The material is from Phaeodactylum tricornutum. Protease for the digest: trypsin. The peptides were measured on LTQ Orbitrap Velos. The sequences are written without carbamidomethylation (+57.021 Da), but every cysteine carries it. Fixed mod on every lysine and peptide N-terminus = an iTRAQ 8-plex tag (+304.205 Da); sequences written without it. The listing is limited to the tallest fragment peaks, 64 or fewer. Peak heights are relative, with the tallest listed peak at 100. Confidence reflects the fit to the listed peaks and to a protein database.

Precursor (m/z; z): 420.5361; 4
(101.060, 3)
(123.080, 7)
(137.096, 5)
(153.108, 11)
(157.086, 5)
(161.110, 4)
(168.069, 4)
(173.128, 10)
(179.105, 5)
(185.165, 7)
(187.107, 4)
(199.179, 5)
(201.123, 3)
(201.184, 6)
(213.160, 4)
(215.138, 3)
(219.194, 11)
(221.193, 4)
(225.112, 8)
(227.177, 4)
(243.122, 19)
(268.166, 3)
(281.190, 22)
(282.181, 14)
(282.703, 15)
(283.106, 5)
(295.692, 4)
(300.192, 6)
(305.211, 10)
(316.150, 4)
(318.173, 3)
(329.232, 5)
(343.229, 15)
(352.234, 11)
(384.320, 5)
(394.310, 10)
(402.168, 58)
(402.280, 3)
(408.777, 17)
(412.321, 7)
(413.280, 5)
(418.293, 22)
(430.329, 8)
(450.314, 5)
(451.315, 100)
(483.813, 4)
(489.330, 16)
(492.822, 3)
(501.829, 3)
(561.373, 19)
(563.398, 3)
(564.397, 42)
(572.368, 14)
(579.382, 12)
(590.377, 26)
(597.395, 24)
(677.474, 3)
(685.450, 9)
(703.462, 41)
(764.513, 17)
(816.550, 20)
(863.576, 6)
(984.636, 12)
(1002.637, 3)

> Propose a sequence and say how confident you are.
LATIIVSLLK
Posterior probability: 99%

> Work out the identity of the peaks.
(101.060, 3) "none"
(123.080, 7) "none"
(137.096, 5) "none"
(153.108, 11) "none"
(157.086, 5) "none"
(161.110, 4) "none"
(168.069, 4) "none"
(173.128, 10) "SL-CO internal"
(179.105, 5) "none"
(185.165, 7) "IV-CO internal"
(187.107, 4) "VS internal"
(199.179, 5) "none"
(201.123, 3) "SL internal"
(201.184, 6) "none"
(213.160, 4) "IV internal"
(215.138, 3) "TI internal"
(219.194, 11) "none"
(221.193, 4) "none"
(225.112, 8) "none"
(227.177, 4) "none"
(243.122, 19) "none"
(268.166, 3) "none"
(281.190, 22) "none"
(282.181, 14) "IVS-H2O internal"
(282.703, 15) "y2++"
(283.106, 5) "none"
(295.692, 4) "none"
(300.192, 6) "IVS internal"
(305.211, 10) "whole tag"
(316.150, 4) "none"
(318.173, 3) "none"
(329.232, 5) "none"
(343.229, 15) "none"
(352.234, 11) "none"
(384.320, 5) "none"
(394.310, 10) "none"
(402.168, 58) "none"
(402.280, 3) "none"
(408.777, 17) "none"
(412.321, 7) "none"
(413.280, 5) "none"
(418.293, 22) "b1"
(430.329, 8) "none"
(450.314, 5) "none"
(451.315, 100) "y1"
(483.813, 4) "none"
(489.330, 16) "b2"
(492.822, 3) "none"
(501.829, 3) "none"
(561.373, 19) "none"
(563.398, 3) "none"
(564.397, 42) "y2"
(572.368, 14) "b3-H2O"
(579.382, 12) "none"
(590.377, 26) "b3"
(597.395, 24) "none"
(677.474, 3) "y3"
(685.450, 9) "b4-H2O"
(703.462, 41) "b4"
(764.513, 17) "y4"
(816.550, 20) "b5"
(863.576, 6) "y5"
(984.636, 12) "b7-H2O"
(1002.637, 3) "b7"

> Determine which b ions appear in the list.
b1, b2, b3, b4, b5 and b7.

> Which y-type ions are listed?
y1, y2, y3, y4 and y5.

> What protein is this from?
Large ribosomal subunit protein uL13c (rpl13, A0A6B9XR19), residues 32 to 41.